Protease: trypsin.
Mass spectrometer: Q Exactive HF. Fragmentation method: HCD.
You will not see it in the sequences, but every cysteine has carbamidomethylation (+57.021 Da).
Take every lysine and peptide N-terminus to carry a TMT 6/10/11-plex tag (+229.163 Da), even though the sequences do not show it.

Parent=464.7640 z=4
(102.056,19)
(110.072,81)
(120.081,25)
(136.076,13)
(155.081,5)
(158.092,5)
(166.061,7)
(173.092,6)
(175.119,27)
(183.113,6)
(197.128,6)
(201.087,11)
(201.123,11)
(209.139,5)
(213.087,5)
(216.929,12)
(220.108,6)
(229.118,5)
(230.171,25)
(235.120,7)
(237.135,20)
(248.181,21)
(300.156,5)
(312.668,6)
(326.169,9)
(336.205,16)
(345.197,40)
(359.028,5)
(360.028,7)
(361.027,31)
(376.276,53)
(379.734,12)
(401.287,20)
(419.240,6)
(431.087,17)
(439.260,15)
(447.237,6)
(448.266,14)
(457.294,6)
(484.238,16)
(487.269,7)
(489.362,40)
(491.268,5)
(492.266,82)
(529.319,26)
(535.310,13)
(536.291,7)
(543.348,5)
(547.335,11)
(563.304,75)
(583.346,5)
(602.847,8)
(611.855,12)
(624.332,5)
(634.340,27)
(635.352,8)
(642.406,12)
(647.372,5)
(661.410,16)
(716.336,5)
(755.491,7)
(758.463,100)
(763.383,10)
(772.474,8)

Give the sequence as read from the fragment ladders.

Precursor neutral mass is 1855.027 Da (m/z 464.7640, charge state 4+).

y series | from C-terminus | start H2O + H+ (19.018):
y1 376.276: +357.258 = K(+229.16)
y2 489.362: +113.086 = L/I
y4 661.410: +172.048 = a gap that could be D + G
y5 758.463: +97.053 = P
From the end of the y ladder to the whole peptide (MH+): 1097.57 = a gap of unknown composition

b series, read from the N-terminus, beginning at a proton (1.007):
b1 345.197: +344.190 = D with the terminal +229.16
b2 492.266: +147.069 = F
b3 563.304: +71.038 = A
b4 634.340: +71.036 = A
b5 763.383: +129.043 = E

Joining the ladders at b 763.383 and y 758.463: 335.20 = a gap of unknown composition

Together the steps give DFAAE[gap 335.20]P[gap 172.048]LK, with each open stretch written as its mass. Read L as L or I.

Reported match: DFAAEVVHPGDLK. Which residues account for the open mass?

Gap 335.20 -> VVH (335.196)
Gap 172.048 -> GD (172.048)
The whole peptide comes to 1855.025 Da, against 1855.027 measured.

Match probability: 0.99
Assigned peaks:
  102.056 imm E
  110.072 imm H
  120.081 imm F
  155.081 internal-PG
  173.092 internal-AE-CO
  201.087 internal-AE
  201.123 internal-EV-CO
  209.139 internal-VH-CO
  229.118 internal-EV
  230.171 intact tag
  235.120 internal-HP
  237.135 internal-VH
  300.156 internal-AEV
  336.205 internal-VVH
  345.197 b1
  376.276 y1
  379.734 y5(2+)
  439.260 y6-H2O(2+)
  448.266 y6(2+)
  489.362 y2
  492.266 b2
  535.310 a3
  547.335 y8(2+)
  563.304 b3
  602.847 y9-H2O(2+)
  611.855 y9(2+)
  634.340 b4
  647.372 y10(2+)
  661.410 y4
  758.463 y5
  763.383 b5